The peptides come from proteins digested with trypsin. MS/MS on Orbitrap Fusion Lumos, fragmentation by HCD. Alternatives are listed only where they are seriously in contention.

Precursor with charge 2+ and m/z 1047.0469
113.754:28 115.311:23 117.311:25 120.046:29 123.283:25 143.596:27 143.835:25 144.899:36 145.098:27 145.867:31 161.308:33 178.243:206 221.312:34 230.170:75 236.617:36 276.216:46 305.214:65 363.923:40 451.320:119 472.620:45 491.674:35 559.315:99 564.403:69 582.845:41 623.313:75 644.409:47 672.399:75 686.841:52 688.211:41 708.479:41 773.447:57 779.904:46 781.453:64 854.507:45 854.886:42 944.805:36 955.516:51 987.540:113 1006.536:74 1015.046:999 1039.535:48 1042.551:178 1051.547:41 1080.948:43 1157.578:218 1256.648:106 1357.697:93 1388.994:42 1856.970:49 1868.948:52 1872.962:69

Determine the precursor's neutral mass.
That works out to 2092.079 Da: (m/z − 1.00728) × 2.

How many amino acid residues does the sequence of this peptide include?
Peptide length = 14 residues.

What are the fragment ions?
y1 451.320, y2 564.403, y4 781.453, y6 955.516, y7 1042.551, y8 1157.578, y9 1256.648, y10 1357.697, b3 623.313, b7 1051.547, b3-CH4SO 559.315, b4-CH4SO 672.399, b5-CH4SO 773.447, b7-CH4SO 987.540, prec-CH4SO²⁺ 1015.046, cleaved tag 305.214

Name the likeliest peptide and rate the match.
- (tmtpro)-M(ox)GNITVDSSSGC(cam)LK(tmtpro) | firm, 99%

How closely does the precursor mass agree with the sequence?
The calculated m/z equals 1047.0468; accordingly, the error equals +0.1 ppm.

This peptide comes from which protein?
Protein FAM185A (FAM185A, Q8N0U4), residues 273 to 286.

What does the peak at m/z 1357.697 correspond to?
The ion observed at m/z 1357.697 is y10. It represents the last 10 residues (TVDSSSGCLK), charge 1+.